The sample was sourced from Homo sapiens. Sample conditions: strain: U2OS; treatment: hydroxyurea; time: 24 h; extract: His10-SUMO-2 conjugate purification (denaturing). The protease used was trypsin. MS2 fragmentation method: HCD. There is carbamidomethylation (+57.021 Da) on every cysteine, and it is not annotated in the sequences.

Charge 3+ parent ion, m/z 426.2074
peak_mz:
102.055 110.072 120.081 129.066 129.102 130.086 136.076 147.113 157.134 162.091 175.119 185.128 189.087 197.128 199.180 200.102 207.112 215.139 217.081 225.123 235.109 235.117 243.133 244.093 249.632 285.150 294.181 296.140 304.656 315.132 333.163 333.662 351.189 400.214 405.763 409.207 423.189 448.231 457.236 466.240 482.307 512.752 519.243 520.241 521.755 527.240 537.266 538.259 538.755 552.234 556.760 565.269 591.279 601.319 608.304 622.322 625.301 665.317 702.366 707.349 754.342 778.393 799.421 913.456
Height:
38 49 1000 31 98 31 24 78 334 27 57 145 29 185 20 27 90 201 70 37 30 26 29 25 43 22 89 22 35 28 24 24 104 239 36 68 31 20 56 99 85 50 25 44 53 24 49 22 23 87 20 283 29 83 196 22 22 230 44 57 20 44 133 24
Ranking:
* FSENPHVYQR	0.99
Modified residues: none
Calculated mass: 1275.5996 Da
Share of listed intensity explained: 47%
Source protein: RNA/RNP complex-1-interacting phosphatase (DUSP11, O75319)
Residues: 267-276
Organism: Homo sapiens
Precursor neutral mass: 1275.600 Da
Order taken from the database: H6-V7, Y8-Q9
Matched peaks: 120.081: immonium F; 565.269: y9^2; 400.214: y6^2; 799.421: y6; 466.240: y3; 207.112: a2; 217.081: int. SE; 175.119: y1; 457.236: y7^2; 521.755: y8^2; 512.752: y8-H2O^2; 110.072: immonium H; 702.366: y5; 102.055: immonium E; 235.109: b2; 189.087: int. SE-CO; 235.117: int. PH; 244.093: int. EN; 913.456: y7; 136.076: immonium Y; 448.231: y3-H2O; 556.760: y9-NH3^2